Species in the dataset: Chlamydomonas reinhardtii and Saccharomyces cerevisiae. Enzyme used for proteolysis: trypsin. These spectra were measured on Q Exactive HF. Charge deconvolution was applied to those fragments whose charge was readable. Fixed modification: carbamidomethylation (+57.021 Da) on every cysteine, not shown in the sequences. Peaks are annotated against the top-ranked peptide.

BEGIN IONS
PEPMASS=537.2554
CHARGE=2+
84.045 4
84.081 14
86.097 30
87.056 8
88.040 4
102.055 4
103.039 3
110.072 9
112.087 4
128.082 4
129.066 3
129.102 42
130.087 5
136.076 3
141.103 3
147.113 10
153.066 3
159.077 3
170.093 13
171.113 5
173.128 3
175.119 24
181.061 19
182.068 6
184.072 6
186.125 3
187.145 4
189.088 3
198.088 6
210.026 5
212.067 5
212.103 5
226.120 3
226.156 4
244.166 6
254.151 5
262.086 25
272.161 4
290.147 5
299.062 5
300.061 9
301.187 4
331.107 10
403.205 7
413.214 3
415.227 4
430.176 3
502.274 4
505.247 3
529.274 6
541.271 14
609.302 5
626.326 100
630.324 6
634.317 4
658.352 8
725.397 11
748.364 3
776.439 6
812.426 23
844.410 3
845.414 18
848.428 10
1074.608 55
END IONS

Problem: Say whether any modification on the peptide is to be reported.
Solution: Yes, modified as follows: oxidation on M2.

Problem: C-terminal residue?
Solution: K, lysine.

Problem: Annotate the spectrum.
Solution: 147.113 is y1 +K, 244.166 is y2 +P, 301.187 is y3 +G, 415.227 is y4 +N, 529.274 is y5 +N, 626.326 is y6 +P, 725.397 is y7 +V, 812.426 is y8 +S, 262.086 is b2 +NM(+15.99), 129.102 is y1-H2O, 130.087 is y1-NH3, 226.156 is y2-H2O, 609.302 is y6-NH3, 198.088 is b2-CH4SO, 331.107 is b3-H2O, 430.176 is b4-H2O, 87.056 is a1, 84.081 is K-NH3 immonium

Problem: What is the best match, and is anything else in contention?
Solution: NM(+15.99)SVPNNGPK (99%)

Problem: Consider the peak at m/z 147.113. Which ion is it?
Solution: The peak at m/z 147.113 is y1: the last residue (K), charge 1+.

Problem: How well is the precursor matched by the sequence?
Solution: Calculated m/z 537.2558 implies an error of -0.8 ppm.

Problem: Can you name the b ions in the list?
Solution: b2.